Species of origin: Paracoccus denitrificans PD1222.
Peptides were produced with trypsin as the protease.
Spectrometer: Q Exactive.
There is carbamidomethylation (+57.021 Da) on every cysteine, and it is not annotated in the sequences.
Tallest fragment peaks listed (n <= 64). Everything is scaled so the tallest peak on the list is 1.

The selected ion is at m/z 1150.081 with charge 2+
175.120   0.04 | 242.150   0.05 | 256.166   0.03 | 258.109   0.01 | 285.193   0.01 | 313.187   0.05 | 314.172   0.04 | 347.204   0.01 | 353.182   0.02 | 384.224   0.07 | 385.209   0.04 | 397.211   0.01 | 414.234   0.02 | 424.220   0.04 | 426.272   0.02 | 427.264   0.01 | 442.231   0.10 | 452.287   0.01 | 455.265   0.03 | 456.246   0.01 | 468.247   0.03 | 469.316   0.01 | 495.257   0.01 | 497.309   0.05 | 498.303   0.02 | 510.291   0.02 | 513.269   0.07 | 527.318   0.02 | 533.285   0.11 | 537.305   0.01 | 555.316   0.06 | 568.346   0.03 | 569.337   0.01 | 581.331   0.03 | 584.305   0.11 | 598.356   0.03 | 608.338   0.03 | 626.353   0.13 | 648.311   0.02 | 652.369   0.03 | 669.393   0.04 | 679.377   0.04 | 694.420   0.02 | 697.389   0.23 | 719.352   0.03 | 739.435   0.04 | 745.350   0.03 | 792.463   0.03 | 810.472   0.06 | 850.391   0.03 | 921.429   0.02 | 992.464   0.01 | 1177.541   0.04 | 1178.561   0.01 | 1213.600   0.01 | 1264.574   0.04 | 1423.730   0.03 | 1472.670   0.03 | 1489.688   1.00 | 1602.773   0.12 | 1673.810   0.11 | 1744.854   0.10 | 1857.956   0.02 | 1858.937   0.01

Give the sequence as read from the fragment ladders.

Precursor neutral mass is 2298.147 Da (m/z 1150.081, charge state 2+).

The y-ion series, read from the C-terminus, with a start of 19.018 (water plus a proton):
y1 175.120: +156.102 = R
y3 347.204: +172.084 = a gap that could be A + T
y4 533.285: +186.081 = W
y5 648.311: +115.026 = D
y6 719.352: +71.041 = A
y7 850.391: +131.039 = M
y8 921.429: +71.038 = A
y9 992.464: +71.035 = A
y11 1177.541: +185.077 = a gap that could be A + N, or G + Q
y12 1264.574: +87.033 = S
y14 1489.688: +225.114 = a gap that could be P + Q
y15 1602.773: +113.085 = L/I
y16 1673.810: +71.037 = A
y17 1744.854: +71.044 = A
Intact peptide (MH+) less the final y ion: 554.30 = unidentified residues

Stepping through the b ions from the N-terminus, beginning from a proton (1.007):
b ion 242.150: +241.143 = a gap that could be L/I + Q
b ion 313.187: +71.037 = A
b ion 442.231: +129.044 = E
b ion 555.316: +113.085 = L/I
b ion 626.353: +71.037 = A
b ion 697.389: +71.036 = A
b ion 810.472: +113.083 = L/I

Combined: [241.143 Da]AELAAL[225.114 Da]S[185.077 Da]AAMADW[172.084 Da]R. These steps give only the mass of each gap. Read L as L or I.

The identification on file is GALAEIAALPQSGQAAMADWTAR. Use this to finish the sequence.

GAL accounts for the 241.143 gap (calc. 241.143).
PQ accounts for the 225.114 gap (calc. 225.111).
GQ accounts for the 185.077 gap (calc. 185.080).
TA accounts for the 172.084 gap (calc. 172.085).
Peptide mass: 2298.143 Da (calculated).

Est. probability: 0.99
Fragment ions: 175.120 [y1], 347.204 [y3], 533.285 [y4], 648.311 [y5], 719.352 [y6], 850.391 [y7], 921.429 [y8], 992.464 [y9], 1177.541 [y11], 1264.574 [y12], 1489.688 [y14], 745.350 [y14^2], 1602.773 [y15], 1673.810 [y16], 1744.854 [y17], 242.150 [b3], 313.187 [b4], 442.231 [b5], 555.316 [b6], 626.353 [b7], 697.389 [b8], 810.472 [b9], 1472.670 [y14-NH3], 424.220 [b5-H2O], 537.305 [b6-H2O], 608.338 [b7-H2O], 679.377 [b8-H2O], 792.463 [b9-H2O], 285.193 [a4], 414.234 [a5], 527.318 [a6], 598.356 [a7], 669.393 [a8], 256.166 [int. ALA], 314.172 [int. LAE], 385.209 [int. ALAE]